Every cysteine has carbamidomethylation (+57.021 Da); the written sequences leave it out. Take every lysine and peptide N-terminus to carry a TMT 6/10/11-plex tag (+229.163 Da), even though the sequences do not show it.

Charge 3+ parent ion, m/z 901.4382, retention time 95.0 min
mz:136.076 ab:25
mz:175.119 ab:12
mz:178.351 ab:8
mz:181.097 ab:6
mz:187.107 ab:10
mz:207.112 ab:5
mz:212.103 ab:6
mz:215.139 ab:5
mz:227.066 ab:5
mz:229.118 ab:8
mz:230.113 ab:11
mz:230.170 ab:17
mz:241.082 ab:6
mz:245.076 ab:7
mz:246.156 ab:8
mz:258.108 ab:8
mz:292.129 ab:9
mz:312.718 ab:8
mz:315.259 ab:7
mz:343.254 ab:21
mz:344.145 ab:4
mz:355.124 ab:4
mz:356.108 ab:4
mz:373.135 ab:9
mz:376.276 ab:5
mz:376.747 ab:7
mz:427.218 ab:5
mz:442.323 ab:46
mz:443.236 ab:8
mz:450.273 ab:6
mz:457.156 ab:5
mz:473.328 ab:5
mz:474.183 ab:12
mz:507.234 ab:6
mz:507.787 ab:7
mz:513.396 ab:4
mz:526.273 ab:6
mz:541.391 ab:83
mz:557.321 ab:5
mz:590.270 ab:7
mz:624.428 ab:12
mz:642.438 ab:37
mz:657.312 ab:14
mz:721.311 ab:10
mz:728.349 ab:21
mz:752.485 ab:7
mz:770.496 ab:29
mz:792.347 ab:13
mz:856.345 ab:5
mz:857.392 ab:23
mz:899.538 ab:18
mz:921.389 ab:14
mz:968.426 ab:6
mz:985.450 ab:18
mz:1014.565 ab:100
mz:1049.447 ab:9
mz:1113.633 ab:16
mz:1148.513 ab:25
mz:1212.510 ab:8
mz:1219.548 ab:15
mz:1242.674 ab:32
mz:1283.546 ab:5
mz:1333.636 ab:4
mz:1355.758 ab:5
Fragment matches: 175.119 (y1), 246.156 (y2), 507.234 (y4), 856.345 (y7), 721.311 (y18+++), 343.254 (b1), 442.323 (b2), 541.391 (b3), 642.438 (b4), 770.496 (b5), 899.538 (b6), 1014.565 (b7), 1113.633 (b8), 1242.674 (b9), 1355.758 (b10), 443.236 (y4-CH4SO), 590.270 (y5-CH4SO), 792.347 (y7-CH4SO), 921.389 (y8-CH4SO), 1049.447 (y9-CH4SO), 1212.510 (y10-CH4SO), 1283.546 (y11-CH4SO), 624.428 (b4-H2O), 752.485 (b5-H2O), 315.259 (a1), 513.396 (a3), 212.103 (internal TQ-H2O), 227.066 (internal ED-H2O), 229.118 (internal VE), 230.113 (internal TQ), 245.076 (internal ED), 258.108 (internal QE), 292.129 (internal YQ), 344.145 (internal EDV), 355.124 (internal QED-H2O), 373.135 (internal QED), 474.183 (internal TQED), 136.076 (imm. Y), 230.170 (intact tag)
First choice: LVVTQEDVELAYQEAMM[Oxidation]NM[Oxidation]AR
Conf.: 55%
Not ruled out: LVVTQEDVELAYQEAM[Oxidation]MNM[Oxidation]AR [40%]
The fragments leave the site open.

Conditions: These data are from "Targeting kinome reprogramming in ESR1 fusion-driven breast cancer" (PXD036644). Species listed for the study: Homo sapiens and Mus musculus. Recorded for this sample: material: patient-derived xenograft tumor; clinical group: ER-positive breast cancer; fraction: 05. The digesting enzyme was trypsin. Fragment spectra were generated by HCD and measured on LTQ Orbitrap.